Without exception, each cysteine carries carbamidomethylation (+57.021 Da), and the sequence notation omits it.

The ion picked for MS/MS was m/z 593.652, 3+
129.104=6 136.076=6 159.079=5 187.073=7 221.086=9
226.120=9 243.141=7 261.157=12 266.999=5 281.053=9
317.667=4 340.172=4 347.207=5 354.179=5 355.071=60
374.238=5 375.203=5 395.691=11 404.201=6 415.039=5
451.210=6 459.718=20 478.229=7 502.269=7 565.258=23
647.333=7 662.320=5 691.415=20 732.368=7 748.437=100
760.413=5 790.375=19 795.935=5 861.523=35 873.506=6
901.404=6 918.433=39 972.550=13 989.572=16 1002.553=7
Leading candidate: GEKYSPQQIGGFILNK - 99%
Modified residues: none; Monoisotopic mass: 1777.9363 Da; Matched intensity: 71%; Bond coverage: 10 of 15
Marked peaks:
129.104=6[y1-H2O] 136.076=6[Imm-Y] 159.079=5[a2] 187.073=7[b2] 221.086=9[unassigned]
226.120=9[int PQ] 243.141=7[unassigned] 261.157=12[y2] 266.999=5[unassigned] 281.053=9[unassigned]
317.667=4[unassigned] 340.172=4[unassigned] 347.207=5[unassigned] 354.179=5[int PQQ] 355.071=60[unassigned]
374.238=5[y3] 375.203=5[int IGGF] 395.691=11[b7²⁺] 404.201=6[unassigned] 415.039=5[unassigned]
451.210=6[b8-NH3²⁺] 459.718=20[b8²⁺] 478.229=7[b4] 502.269=7[unassigned] 565.258=23[b5]
647.333=7[unassigned] 662.320=5[b6] 691.415=20[y6] 732.368=7[unassigned] 748.437=100[y7]
760.413=5[unassigned] 790.375=19[b7] 795.935=5[unassigned] 861.523=35[y8] 873.506=6[unassigned]
901.404=6[b8-NH3] 918.433=39[b8] 972.550=13[y9-NH3] 989.572=16[y9] 1002.553=7[unassigned]

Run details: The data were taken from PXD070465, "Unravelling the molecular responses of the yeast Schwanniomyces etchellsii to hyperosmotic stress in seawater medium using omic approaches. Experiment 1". Recorded for this sample: organism: Schwanniomyces etchellsii; strain: CECT 11406; material: yeast cells. Digestion was done with trypsin. Spectra from TripleTOF 6600+.